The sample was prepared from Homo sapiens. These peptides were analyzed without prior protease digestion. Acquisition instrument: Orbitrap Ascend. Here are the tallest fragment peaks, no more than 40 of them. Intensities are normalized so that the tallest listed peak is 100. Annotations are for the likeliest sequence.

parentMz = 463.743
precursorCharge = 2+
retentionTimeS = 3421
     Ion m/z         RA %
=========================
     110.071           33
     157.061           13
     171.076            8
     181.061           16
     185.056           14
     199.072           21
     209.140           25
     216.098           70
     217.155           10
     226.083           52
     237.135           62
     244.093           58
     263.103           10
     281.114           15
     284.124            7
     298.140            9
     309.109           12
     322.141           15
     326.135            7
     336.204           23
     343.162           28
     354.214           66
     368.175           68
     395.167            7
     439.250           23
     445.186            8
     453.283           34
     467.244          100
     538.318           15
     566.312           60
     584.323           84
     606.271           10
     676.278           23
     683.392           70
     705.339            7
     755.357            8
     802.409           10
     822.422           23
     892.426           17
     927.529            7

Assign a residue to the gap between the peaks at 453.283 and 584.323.
The observed gap, 131.040, agrees with the residue mass of methionine (M), 131.040.

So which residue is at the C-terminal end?
Residue: valine (V).

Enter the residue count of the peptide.
Peptide length = 8 residues.

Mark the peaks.
217.155 = y2; 354.214 = y3; 453.283 = y4; 584.323 = y5; 683.392 = y6; 244.093 = b2; 343.162 = b3; 336.204 = y3-H2O; 226.083 = b2-H2O; 326.135 = b3-NH3; 216.098 = a2; 209.140 = internal VH-CO; 237.135 = internal VH; 368.175 = internal MVH; 467.244 = internal VMVH; 110.071 = H immonium

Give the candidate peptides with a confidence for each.
NEVMVHVV
Probability correct: 99%
Also possible: none